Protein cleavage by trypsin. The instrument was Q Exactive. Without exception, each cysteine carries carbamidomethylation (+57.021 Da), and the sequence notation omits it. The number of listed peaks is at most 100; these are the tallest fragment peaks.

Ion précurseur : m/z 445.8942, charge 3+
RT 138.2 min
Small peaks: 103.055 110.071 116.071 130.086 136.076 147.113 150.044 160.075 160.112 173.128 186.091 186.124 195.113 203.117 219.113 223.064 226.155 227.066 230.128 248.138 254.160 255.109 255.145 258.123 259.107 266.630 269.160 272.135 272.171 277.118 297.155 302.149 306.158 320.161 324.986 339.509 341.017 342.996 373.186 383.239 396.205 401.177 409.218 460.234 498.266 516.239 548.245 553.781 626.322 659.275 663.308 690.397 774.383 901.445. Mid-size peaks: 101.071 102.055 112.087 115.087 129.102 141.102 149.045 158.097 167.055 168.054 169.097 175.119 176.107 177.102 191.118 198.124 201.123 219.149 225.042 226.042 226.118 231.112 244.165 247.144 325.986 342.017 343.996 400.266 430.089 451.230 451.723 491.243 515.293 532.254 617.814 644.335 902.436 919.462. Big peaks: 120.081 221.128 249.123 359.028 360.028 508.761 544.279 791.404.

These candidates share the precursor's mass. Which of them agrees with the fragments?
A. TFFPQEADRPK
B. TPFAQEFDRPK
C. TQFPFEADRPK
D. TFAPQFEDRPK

The peptide is TFAPQFEDRPK (D). Matched fragment ions of the b and y series: 7 for A, 9 for B, 6 for C and 14 for D.

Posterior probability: 0.99
Matched peaks: 101.071 = Q immonium; 102.055 = E immonium; 112.087 = R-NH3 immonium; 120.081 = F immonium; 129.102 = y1-H2O; 130.086 = y1-NH3; 141.102 = int(AP-CO); 147.113 = y1; 169.097 = int(AP); 191.118 = int(FA-CO); 198.124 = int(PQ-CO); 219.113 = int(FA); 221.128 = a2; 226.118 = int(PQ); 226.155 = y2-H2O; 231.112 = b2-H2O; 244.165 = y2; 249.123 = b2; 254.160 = int(RP); 259.107 = int(FE-H2O); 272.135 = int(DR); 277.118 = int(FE); 297.155 = int(APQ); 302.149 = b3-H2O; 320.161 = b3; 339.509 = y8 3+; 373.186 = int(PQF); 383.239 = y3-NH3; 396.205 = y6 2+; 400.266 = y3; 401.177 = int(EDR); 451.230 = y7-H2O 2+; 451.723 = y7-NH3 2+; 460.234 = y7 2+; 498.266 = y4-NH3; 508.761 = y8 2+; 515.293 = y4; 544.279 = y9 2+; 548.245 = int(FEDR); 617.814 = y10 2+; 626.322 = y5-H2O; 644.335 = y5; 774.383 = y6-NH3; 791.404 = y6; 901.445 = y7-H2O; 902.436 = y7-NH3; 919.462 = y7